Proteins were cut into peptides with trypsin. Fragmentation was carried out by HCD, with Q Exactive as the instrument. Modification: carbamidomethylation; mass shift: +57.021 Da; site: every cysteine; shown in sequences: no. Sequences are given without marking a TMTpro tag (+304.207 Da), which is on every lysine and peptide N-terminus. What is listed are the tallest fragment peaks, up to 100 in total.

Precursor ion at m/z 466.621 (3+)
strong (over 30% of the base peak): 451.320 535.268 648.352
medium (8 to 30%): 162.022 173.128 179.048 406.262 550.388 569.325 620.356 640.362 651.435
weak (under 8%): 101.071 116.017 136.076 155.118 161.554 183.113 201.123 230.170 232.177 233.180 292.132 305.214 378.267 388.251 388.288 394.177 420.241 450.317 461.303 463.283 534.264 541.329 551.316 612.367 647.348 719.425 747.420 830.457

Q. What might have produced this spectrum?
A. DDLVTVK, 0.99

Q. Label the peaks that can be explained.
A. 535.268 b2; 451.320 y1; 648.352 b3; 173.128 int VT-CO; 550.388 y2; 651.435 y3; 620.356 a3; 747.420 b4; 420.241 b1; 305.214 cleaved tag; 830.457 b5-H2O; 201.123 int VT; 719.425 a4; 183.113 int VT-H2O

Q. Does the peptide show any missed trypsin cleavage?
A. None present.

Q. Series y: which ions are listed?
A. y1, y2 and y3.

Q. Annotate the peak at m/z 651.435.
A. m/z 651.435: y3, the last 3 residues (TVK), charge 1+.

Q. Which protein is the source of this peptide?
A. Dihydrolipoyllysine-residue succinyltransferase component of 2-oxoglutarate dehydrogenase complex, mitochondrial (DLST, P36957), residues 68 to 74.